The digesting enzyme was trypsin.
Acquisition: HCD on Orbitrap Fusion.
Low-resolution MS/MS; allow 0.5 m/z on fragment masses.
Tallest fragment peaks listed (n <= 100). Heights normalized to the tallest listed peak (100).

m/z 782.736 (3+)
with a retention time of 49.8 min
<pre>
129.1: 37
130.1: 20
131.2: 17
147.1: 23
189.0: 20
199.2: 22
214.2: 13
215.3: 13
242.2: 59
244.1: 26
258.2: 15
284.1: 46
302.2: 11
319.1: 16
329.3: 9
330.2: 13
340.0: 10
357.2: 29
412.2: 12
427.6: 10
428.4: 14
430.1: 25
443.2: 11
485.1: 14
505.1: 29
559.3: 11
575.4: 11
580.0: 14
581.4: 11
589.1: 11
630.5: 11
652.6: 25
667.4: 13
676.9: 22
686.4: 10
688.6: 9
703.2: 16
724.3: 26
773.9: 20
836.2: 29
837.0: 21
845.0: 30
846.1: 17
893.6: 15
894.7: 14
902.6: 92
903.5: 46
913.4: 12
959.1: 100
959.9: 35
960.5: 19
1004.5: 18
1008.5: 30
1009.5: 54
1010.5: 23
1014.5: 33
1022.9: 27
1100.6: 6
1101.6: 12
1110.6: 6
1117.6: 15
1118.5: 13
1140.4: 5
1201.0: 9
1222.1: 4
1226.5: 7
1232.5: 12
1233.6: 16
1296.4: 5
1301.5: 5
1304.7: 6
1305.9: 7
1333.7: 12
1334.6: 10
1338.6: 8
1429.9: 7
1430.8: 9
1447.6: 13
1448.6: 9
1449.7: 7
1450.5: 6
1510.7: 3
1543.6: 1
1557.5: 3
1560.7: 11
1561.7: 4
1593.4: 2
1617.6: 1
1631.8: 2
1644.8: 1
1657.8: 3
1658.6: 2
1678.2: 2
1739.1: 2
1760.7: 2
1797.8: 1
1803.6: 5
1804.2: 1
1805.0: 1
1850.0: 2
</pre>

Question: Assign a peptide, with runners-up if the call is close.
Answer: STLQIDQLNTDLTAERSNAQK
P(correct): 99%
Other candidates: -

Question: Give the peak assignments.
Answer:
129.1  y1-H2O
147.1  y1
189.0  b2
258.2  y2-NH3
284.1  b3-H2O
302.2  b3
412.2  b4-H2O
430.1  b4
443.2  y4-NH3
559.3  y10++
667.4  y12++
703.2  y6
724.3  y13++
845.0  y15++
893.6  y16-H2O++
902.6  y16++
959.1  y17++
1004.5  y9
1022.9  y18++
1117.6  y10
1118.5  y10 13C
1232.5  y11
1333.7  y12
1334.6  y12 13C
1447.6  y13
1448.6  y13 13C
1560.7  y14
1561.7  y14 13C

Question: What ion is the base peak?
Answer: m/z 959.1 is identified as y17++, representing the last 17 residues (IDQLNTDLTAERSNAQK), charge 2+.

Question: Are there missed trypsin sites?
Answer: Uncut after R16; total 1.